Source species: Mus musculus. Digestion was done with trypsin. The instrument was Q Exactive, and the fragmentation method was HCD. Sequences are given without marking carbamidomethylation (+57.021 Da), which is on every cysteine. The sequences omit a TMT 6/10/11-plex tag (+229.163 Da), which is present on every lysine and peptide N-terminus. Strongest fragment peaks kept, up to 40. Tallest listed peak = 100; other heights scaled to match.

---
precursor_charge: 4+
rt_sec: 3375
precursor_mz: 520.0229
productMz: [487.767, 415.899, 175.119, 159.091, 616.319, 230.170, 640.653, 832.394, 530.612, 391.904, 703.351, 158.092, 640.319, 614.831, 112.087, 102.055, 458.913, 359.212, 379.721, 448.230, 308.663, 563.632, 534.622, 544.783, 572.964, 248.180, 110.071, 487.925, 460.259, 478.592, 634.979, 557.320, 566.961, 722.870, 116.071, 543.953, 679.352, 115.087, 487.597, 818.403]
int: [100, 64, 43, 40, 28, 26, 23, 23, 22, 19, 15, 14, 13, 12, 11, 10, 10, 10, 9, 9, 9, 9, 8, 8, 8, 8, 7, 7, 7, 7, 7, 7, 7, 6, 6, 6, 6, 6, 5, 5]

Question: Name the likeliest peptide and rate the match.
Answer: EEERKDESPASWR (prob. 99%)

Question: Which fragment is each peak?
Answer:
imm(E)	102.055
imm(R-NH3)	112.087
y1-NH3	158.092
imm(W)	159.091
y1	175.119
intact tag	230.170
y5(2+)	308.663
b1	359.212
b6(3+)	415.899
y3	448.230
b7(3+)	458.913
a2	460.259
y10(3+)	487.597
b8(3+)	487.925
y11(3+)	530.612
b10(3+)	543.953
b5-NH3(2+)	557.320
b11(3+)	572.964
b6-NH3(2+)	614.831
y5	616.319
b7-NH3(2+)	679.352
y6	703.351
b8-NH3(2+)	722.870
y7	832.394

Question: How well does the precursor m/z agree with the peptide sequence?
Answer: The m/z should be 520.0233 in theory, so the error is -0.8 ppm.

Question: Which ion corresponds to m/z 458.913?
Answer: That's b7(3+) at m/z 458.913, in other words the first 7 residues (EEERKDE), charge 3+.

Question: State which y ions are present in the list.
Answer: y1, y3, y5, y6, y7, y10 and y11.

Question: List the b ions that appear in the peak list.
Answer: b1, b6, b7, b8, b10 and b11.